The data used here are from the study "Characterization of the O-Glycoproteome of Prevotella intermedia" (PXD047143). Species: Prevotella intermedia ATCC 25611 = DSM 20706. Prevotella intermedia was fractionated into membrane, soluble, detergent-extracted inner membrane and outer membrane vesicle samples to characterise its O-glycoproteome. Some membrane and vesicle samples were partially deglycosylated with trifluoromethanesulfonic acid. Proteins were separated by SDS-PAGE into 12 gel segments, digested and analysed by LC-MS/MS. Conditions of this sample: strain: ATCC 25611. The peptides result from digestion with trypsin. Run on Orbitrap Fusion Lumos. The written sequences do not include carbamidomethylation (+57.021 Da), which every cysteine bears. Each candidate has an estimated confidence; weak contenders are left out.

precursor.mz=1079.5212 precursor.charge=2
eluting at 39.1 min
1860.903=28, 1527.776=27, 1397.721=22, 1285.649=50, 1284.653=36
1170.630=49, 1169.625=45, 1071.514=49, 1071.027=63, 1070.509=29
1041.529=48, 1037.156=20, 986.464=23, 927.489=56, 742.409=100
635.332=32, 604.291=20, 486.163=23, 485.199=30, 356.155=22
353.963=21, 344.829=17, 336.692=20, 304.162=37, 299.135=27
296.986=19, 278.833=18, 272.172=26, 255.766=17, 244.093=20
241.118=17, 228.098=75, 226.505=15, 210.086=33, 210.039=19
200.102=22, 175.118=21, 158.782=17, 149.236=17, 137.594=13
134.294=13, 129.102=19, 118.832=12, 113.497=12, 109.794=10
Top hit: [Acetyl]-NAAGEFELDKNGQPIVEER (confidence 0.85)
Modified residues: acetylation on the N-terminus | Formula: C92H144N26O34 | Calculated mass: 2157.0338 Da | Intensity explained: 52% | Precursor neutral mass: 2157.028 Da
Assignments:
1860.903=28 <?>, 1527.776=27 <?>, 1397.721=22 <?>, 1285.649=50 <y(11) iso1>, 1284.653=36 <y(11)>
1170.630=49 <y(10) iso1>, 1169.625=45 <y(10)>, 1071.514=49 <?>, 1071.027=63 <?>, 1070.509=29 <parent-18(2+)>
1041.529=48 <y(9)>, 1037.156=20 <?>, 986.464=23 <?>, 927.489=56 <y(8)>, 742.409=100 <y(6)>
635.332=32 <?>, 604.291=20 <?>, 486.163=23 <?>, 485.199=30 <b(5)>, 356.155=22 <b(4)>
353.963=21 <?>, 344.829=17 <?>, 336.692=20 <?>, 304.162=37 <y(2)>, 299.135=27 <b(3)>
296.986=19 <?>, 278.833=18 <?>, 272.172=26 <?>, 255.766=17 <?>, 244.093=20 <?>
241.118=17 <?>, 228.098=75 <b(2)>, 226.505=15 <?>, 210.086=33 <b(2)-18>, 210.039=19 <?>
200.102=22 <a(2)>, 175.118=21 <y(1)>, 158.782=17 <?>, 149.236=17 <?>, 137.594=13 <?>
134.294=13 <?>, 129.102=19 <?>, 118.832=12 <?>, 113.497=12 <?>, 109.794=10 <?>